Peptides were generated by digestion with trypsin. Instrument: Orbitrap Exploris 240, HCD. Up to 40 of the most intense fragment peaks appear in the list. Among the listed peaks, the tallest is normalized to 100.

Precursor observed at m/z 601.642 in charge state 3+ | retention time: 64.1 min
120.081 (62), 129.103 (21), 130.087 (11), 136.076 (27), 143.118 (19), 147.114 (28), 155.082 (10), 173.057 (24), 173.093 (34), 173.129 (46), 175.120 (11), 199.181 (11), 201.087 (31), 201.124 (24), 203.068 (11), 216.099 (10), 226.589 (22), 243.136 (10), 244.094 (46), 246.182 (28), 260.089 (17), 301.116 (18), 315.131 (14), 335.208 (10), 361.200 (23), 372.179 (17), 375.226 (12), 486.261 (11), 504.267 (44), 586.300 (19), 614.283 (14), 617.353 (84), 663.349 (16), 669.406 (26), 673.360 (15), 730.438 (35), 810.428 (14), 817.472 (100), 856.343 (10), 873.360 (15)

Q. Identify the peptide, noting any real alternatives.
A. AENEGLSDGLSLIEEVK (confidence 99%)

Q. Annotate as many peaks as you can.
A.
- 817.472: y(7)+
- 617.353: y(5)+
- 173.129: internal LS-CO
- 244.094: internal EN
- 504.267: y(4)+
- 730.438: y(6)+
- 173.093: a(2)+
- 201.087: b(2)+
- 147.114: y(1)+
- 246.182: y(2)+
- 201.124: internal LS
- 173.057: internal DG
- 129.103: y(1)-H2O+
- 301.116: internal NEG
- 372.179: internal IEE
- 260.089: internal SDG
- 873.360: b(9)+
- 315.131: b(3)+
- 614.283: b(6)+
- 375.226: y(3)+
- 203.068: internal SD
- 130.087: y(1)-NH3+
- 486.261: y(4)-H2O+
- 216.099: internal EN-CO
- 856.343: b(9)-NH3+
- 243.136: internal IE

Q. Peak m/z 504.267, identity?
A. m/z 504.267 corresponds to y(4)+, i.e. the last 4 residues (EEVK), charge 1+.

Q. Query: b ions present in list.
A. b2, b3, b6 and b9.